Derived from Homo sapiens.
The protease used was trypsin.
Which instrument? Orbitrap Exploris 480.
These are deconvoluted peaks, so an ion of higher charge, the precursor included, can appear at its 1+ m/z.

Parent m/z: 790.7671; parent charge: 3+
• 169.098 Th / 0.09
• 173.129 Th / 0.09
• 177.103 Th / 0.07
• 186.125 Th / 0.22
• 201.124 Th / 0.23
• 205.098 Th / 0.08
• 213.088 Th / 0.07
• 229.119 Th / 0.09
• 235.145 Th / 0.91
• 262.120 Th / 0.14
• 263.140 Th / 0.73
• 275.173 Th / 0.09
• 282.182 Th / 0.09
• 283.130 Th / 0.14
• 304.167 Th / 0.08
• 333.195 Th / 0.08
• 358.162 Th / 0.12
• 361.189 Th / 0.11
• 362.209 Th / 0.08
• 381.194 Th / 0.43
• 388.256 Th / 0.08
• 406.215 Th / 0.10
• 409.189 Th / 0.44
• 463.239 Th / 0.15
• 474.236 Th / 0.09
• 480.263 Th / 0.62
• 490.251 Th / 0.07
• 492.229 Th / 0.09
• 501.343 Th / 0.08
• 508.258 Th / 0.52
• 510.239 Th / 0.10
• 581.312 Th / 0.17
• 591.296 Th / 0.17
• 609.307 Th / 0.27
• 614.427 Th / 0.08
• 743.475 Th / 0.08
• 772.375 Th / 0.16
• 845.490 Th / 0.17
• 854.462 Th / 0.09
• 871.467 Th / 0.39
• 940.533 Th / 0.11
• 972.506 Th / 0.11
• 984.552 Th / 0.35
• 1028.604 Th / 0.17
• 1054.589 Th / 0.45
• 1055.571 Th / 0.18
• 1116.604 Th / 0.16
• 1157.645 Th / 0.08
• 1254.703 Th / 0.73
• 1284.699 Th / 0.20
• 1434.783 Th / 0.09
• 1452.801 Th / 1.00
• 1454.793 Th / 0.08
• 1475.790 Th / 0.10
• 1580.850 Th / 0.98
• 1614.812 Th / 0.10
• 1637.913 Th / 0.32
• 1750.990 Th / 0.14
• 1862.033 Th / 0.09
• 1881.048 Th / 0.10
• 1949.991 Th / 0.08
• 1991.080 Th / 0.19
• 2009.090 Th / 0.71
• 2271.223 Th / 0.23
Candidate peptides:
  VYVEELK(+57.02)PTPEGDLEILLQK, probability 85%
Mods: carbamidomethylation on K7 | Elemental formula: C108H176N24O35 | Precursor error: +2.7 ppm | Share of listed intensity explained: 48% | Bond coverage: 15 of 19 | Organism: Bos taurus | Order not shown by the fragments: P8-T9, G12-L14, Q19-K20
Assigned peaks: 1452.801 y13; 235.145 a2; 263.140 b2; 1254.703 y11; 2009.090 y17; 1054.589 y18(2+); 1637.913 y14; 2271.223 y19; 201.124 int. VE-CO; 1991.080 y17-H2O; 1028.604 y9; 1116.604 b9; 1750.990 y15; 358.162 int. VEE; 940.533 y16(2+); 1862.033 y16-H2O; 275.173 y2; 229.119 int. VE; 1434.783 y13-H2O; 388.256 y3; 743.475 y6; 614.427 y5; 1157.645 y10; 362.209 b3; 501.343 y4